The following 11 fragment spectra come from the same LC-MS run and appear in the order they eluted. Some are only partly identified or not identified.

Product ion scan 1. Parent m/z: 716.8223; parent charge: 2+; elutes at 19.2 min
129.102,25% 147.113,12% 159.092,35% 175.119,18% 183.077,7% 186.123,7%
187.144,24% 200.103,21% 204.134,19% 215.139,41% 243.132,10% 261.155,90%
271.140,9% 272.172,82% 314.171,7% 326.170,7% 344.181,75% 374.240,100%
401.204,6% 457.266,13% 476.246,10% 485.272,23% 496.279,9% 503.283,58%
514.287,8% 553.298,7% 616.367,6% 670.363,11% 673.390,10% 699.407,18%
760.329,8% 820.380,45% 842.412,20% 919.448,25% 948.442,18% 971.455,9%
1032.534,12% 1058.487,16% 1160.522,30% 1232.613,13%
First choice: GMWSEGN(deam)GSHTIR
Estimated confidence: 75%
Fragment annotation:
159.092 → immonium W
842.412 → y8
175.119 → y1
1058.487 → y10
670.363 → y6
971.455 → y9

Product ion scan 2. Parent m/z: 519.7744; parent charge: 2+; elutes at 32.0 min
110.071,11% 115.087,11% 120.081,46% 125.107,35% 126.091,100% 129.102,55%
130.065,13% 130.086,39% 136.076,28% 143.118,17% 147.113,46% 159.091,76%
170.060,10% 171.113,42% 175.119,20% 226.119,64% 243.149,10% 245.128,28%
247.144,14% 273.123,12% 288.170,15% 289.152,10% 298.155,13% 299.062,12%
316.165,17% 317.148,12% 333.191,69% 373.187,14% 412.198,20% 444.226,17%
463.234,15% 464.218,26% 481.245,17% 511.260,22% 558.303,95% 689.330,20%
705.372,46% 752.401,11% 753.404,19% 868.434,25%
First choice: (ac)-KYFPQWK
Estimated confidence: 90%
Source protein: Pepsin A-3 (PGA3, P0DJD8)
Fragment annotation:
558.303 → y4
159.091 → immonium W
333.191 → y2
226.119 → internal PQ
129.102 → y1-H2O
120.081 → immonium F
705.372 → y5
147.113 → y1
171.113 → b1
130.086 → y1-NH3
245.128 → internal FP
136.076 → immonium Y
464.218 → b3-NH3
868.434 → y6
511.260 → precursor-NH3++
689.330 → b5-NH3
412.198 → internal PQW
481.245 → b3
444.226 → y3-NH3
143.118 → a1
316.165 → b2-H2O
463.234 → b3-H2O
373.187 → internal FPQ
317.148 → b2-NH3

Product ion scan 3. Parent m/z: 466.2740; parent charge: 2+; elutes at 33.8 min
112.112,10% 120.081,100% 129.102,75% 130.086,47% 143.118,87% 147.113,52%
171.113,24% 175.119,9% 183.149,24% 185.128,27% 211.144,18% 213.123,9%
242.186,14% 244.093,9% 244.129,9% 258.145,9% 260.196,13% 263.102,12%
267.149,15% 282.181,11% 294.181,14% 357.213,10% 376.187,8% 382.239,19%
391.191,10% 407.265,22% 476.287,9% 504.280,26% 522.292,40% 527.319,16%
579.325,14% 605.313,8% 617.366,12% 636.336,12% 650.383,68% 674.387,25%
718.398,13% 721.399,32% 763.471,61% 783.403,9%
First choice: (+26)-LAAAFAVSR
Estimated confidence: 35%
Competing matches: KETDVVLK, probability 5%
Fragment annotation, taking the likeliest candidate:
120.081 → immonium F
721.399 → y7
183.149 → a2
211.144 → b2
579.325 → y5
282.181 → b3
112.112 → a1
175.119 → y1
258.145 → internal AVS

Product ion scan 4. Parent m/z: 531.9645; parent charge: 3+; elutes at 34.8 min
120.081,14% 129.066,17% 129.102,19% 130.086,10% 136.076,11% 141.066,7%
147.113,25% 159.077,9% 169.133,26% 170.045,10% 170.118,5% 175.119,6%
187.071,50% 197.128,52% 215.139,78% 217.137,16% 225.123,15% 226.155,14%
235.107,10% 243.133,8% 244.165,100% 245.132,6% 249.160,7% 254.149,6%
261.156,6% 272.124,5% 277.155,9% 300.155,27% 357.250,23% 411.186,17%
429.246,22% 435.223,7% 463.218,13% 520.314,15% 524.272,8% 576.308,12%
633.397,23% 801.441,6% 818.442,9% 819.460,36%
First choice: not identified

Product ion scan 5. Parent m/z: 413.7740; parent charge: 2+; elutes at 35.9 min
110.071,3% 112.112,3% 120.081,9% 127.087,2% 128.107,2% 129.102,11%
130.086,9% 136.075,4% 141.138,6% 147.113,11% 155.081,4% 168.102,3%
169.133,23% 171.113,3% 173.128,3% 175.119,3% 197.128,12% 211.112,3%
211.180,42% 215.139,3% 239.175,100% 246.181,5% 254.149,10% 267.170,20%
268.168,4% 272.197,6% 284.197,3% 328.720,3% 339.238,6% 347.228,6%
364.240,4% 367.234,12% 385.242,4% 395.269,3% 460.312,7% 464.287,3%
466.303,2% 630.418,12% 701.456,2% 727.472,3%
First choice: (+26)-VAGILTVK
Estimated confidence: 85%
Source protein: Aconitate hydratase, mitochondrial (ACO2, Q99798)
Fragment annotation:
169.133 → a2
630.418 → y6
197.128 → b2
367.234 → b4
129.102 → y1-H2O
147.113 → y1
254.149 → b3
130.086 → y1-NH3
460.312 → y4
347.228 → y3
339.238 → a4
246.181 → y2
385.242 → internal GILT
284.197 → internal GIL
701.456 → y7

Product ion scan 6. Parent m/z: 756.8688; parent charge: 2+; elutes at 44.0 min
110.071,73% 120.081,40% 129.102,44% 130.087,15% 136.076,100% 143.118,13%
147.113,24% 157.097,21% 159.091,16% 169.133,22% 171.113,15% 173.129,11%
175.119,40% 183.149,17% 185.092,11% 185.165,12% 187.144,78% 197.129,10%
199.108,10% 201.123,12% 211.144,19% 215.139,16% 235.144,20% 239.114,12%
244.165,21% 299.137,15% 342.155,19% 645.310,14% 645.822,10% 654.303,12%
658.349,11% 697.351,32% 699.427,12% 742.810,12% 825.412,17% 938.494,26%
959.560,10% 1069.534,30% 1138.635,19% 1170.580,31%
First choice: FGHTMLQPFMFR at M+1
Estimated confidence: 99%
Source protein: Eosinophil peroxidase (EPX, P11678)
Fragment annotation:
110.071 → immonium H
120.081 → immonium F
175.119 → y1
697.351 → y5
1170.580 → y9
1069.534 → y8
938.494 → y7
342.155 → b3
825.412 → y6

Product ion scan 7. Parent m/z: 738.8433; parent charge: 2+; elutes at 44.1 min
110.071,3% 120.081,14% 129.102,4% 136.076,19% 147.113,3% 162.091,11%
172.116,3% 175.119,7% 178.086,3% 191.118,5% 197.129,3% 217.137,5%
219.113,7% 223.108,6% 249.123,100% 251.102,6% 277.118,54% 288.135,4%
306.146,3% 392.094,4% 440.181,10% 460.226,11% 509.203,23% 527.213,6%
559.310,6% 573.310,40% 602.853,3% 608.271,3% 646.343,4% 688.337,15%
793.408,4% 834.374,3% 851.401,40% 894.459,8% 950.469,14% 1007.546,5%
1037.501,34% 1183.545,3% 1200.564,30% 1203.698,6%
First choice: (+26)-SYYSVYDLGNNR
Estimated confidence: 80%
Fragment annotation:
249.123 → a2
277.118 → b2
851.401 → y7
573.310 → y5
1037.501 → y9
1200.564 → y10
509.203 → b4-H2O
136.076 → immonium Y
688.337 → y6
950.469 → y8
460.226 → y4
440.181 → b3
175.119 → y1
223.108 → internal YS-CO
251.102 → internal YS
527.213 → b4
608.271 → b5-H2O
834.374 → y7-NH3
1183.545 → y10-NH3

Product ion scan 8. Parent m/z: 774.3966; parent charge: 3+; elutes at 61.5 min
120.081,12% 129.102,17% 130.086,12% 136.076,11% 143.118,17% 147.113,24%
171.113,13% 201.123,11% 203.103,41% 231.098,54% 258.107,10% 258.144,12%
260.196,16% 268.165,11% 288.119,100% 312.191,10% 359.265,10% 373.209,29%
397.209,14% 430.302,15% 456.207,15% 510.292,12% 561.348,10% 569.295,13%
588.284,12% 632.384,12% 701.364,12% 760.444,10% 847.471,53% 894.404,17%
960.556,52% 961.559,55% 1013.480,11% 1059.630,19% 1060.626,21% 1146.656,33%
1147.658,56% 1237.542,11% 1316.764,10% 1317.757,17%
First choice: (+26)-IQEIIEQLDVTTSEYEKEK
Estimated confidence: 40%
Fragment annotation:
147.113 → y1
129.102 → y1-H2O
397.209 → b3
258.144 → y2-H2O
130.086 → y1-NH3
510.292 → b4
1013.480 → y8
268.165 → b2
136.076 → immonium Y

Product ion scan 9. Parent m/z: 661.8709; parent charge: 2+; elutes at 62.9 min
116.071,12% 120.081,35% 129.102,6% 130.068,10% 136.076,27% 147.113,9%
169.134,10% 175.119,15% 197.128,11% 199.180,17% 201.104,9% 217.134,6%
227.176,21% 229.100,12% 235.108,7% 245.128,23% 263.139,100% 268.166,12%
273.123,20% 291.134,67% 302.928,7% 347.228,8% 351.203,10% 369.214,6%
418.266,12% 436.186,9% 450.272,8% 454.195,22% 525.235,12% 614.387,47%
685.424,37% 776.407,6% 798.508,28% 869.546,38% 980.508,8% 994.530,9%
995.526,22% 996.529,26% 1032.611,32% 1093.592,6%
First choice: (ac)-TFYALAPVATVK
Estimated confidence: 80%
Fragment annotation:
263.139 → a2
291.134 → b2
614.387 → y6
869.546 → y9
685.424 → y7
120.081 → immonium F
1032.611 → y10
798.508 → y8
136.076 → immonium Y
454.195 → b3
273.123 → b2-H2O
116.071 → a1
418.266 → y4
525.235 → b4
268.166 → internal APV
197.128 → internal PV
169.134 → internal PV-CO
436.186 → b3-H2O
147.113 → y1
347.228 → y3
235.108 → internal YA
129.102 → y1-H2O
369.214 → internal PVAT

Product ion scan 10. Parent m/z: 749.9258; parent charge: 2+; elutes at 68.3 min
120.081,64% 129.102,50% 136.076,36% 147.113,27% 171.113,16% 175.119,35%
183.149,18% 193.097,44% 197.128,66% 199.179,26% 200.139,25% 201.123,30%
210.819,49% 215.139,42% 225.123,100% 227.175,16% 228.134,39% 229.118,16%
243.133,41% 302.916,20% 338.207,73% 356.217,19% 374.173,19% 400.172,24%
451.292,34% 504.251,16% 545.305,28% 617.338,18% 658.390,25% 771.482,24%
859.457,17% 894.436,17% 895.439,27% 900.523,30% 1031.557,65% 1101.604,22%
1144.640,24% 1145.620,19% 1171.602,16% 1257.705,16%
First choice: AGVMALANLLQIQ(deam)R
Estimated confidence: 45%
Competing matches: AGVMALANLLQ(deam)IQR, probability 30%
Fragment annotation, taking the likeliest candidate:
228.134 → b3
175.119 → y1
545.305 → y4
658.390 → y5
200.139 → a3

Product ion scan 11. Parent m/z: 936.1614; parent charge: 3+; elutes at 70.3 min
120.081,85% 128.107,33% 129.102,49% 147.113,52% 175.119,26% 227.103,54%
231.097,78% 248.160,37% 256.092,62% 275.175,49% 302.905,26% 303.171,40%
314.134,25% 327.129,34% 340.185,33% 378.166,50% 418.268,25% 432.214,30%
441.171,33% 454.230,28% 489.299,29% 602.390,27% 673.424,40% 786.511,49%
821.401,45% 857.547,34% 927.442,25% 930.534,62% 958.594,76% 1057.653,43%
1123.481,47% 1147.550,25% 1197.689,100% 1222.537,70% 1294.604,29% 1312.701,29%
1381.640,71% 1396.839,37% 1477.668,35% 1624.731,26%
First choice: (+26)-NDANPETHAFVTSPEIVTALAIAGTLK
Estimated confidence: 85%
Source protein: Aconitate hydratase, mitochondrial (ACO2, Q99798)
Fragment annotation:
120.081 → immonium F
231.097 → internal ET
958.594 → y10
1222.537 → b11
256.092 → b2
227.103 → internal PE
147.113 → y1
786.511 → y8
129.102 → y1-H2O
1123.481 → b10
1057.653 → y11
673.424 → y7
1396.839 → y14
857.547 → y9
327.129 → b3
441.171 → b4
340.185 → internal PEI
489.299 → y5
602.390 → y6
314.134 → internal SPE
418.268 → y4

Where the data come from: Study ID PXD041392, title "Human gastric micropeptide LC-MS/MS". The biological source of the sample is Homo sapiens. Recorded for this sample: extract: 3-10 kDa ultrafiltration fraction. Peptides were generated by digestion with trypsin. Recorded with HCD fragmentation (instrument: Orbitrap Fusion Lumos).